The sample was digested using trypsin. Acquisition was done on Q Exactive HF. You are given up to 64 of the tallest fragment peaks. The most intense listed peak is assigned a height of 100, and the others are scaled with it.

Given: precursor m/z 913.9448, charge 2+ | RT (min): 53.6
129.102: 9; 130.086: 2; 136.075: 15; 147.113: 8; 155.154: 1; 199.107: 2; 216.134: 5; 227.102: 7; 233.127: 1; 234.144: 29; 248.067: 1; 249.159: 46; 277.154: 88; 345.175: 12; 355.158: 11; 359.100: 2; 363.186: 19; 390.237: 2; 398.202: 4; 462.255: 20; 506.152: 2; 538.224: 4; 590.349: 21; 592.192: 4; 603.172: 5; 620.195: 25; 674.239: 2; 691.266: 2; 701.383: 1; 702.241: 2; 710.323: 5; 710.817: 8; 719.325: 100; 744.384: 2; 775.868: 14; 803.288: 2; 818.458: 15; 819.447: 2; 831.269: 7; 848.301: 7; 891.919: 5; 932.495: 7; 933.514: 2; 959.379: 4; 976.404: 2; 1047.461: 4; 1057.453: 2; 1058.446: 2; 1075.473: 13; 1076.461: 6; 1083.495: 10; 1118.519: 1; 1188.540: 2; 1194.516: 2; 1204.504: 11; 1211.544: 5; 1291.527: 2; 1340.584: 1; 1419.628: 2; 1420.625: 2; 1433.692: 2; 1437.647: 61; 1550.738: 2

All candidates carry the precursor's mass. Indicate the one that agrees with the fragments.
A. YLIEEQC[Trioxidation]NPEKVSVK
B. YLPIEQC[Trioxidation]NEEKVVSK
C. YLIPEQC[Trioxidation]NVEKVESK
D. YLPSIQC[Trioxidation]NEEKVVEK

Best fit: C
Looking at matched b and y ions, we get 7 for A, 11 for B, 17 for C and 4 for D.

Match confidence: highly likely
Interpreted peaks: 129.10 y1-H2O | 130.09 y1-NH3 | 136.08 imm. Y | 147.11 y1 | 199.11 internal-PE-CO | 216.13 y2-H2O | 227.10 internal-PE | 234.14 y2 | 249.16 a2 | 277.15 b2 | 345.18 y3-H2O | 355.16 internal-PEQ | 363.19 y3 | 390.24 b3 | 462.26 y4 | 506.15 internal-PEQC[Trioxidation] | 590.35 y5 | 620.20 internal-PEQC[Trioxidation]N | 701.38 y6-H2O | 710.32 y12-H2O²⁺ | 710.82 y12-NH3²⁺ | 719.33 y12²⁺ | 744.38 b6 | 775.87 y13²⁺ | 818.46 y7 | 932.50 y8 | 1083.50 y9 | 1194.52 y10-NH3 | 1211.54 y10 | 1340.58 y11 | 1419.63 y12-H2O | 1420.63 y12-NH3 | 1437.65 y12 | 1550.74 y13